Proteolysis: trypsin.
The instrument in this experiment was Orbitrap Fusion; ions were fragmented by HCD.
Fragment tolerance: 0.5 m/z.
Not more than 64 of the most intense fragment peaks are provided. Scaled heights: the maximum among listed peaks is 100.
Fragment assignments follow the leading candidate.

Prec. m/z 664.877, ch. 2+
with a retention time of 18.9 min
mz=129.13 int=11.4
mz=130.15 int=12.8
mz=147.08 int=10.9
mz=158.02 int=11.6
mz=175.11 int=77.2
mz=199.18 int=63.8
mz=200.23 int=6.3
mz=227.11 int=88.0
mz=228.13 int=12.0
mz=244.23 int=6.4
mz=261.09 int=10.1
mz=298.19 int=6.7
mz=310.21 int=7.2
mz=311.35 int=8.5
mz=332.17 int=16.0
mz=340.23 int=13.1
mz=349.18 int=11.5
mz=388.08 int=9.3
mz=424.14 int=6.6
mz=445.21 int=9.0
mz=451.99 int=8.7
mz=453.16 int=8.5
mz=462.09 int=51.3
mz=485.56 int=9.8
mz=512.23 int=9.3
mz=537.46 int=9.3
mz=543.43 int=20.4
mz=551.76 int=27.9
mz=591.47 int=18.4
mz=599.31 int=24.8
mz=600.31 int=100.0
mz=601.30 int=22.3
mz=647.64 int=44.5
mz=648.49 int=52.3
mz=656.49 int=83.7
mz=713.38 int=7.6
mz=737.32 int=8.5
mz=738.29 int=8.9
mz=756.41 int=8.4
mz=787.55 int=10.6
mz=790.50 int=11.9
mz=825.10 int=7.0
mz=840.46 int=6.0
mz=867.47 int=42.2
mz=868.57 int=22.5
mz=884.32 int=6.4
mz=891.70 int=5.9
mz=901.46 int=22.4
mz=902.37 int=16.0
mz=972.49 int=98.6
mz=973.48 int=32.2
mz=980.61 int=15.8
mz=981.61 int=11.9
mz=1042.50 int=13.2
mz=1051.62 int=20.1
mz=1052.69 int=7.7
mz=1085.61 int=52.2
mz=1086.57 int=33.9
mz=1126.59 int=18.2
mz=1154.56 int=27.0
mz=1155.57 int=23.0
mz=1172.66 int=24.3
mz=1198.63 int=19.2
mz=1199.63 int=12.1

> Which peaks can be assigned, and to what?
y1-NH3 = 158.02, y1 = 175.11, a2 = 199.18, b2 = 227.11, y2-NH3 = 261.09, y3-NH3 or b6-H2O²⁺ = 332.17, b3 = 340.23, y3 = 349.18, y4-NH3 = 445.21, y4 = 462.09, y10²⁺ = 551.76, y6 = 648.49, b8 = 867.47, b8+i = 868.57, y9-NH3 = 972.49, y9-NH3+i = 973.48, b9 = 980.61, b9+i = 981.61, b10 = 1051.62, b10+i = 1052.69, a11 = 1126.59, b11 = 1154.56, b11+i = 1155.57, y11-NH3 = 1198.63, y11-NH3+i = 1199.63

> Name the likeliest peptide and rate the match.
ILIANRGEIACR
ID confidence: 0.99

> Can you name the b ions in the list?
b2, b3, b8, b9, b10 and b11.

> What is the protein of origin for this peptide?
Propionyl-CoA carboxylase alpha chain, mitochondrial (pcca.L, A0A1L8HH71), residues 62 to 73.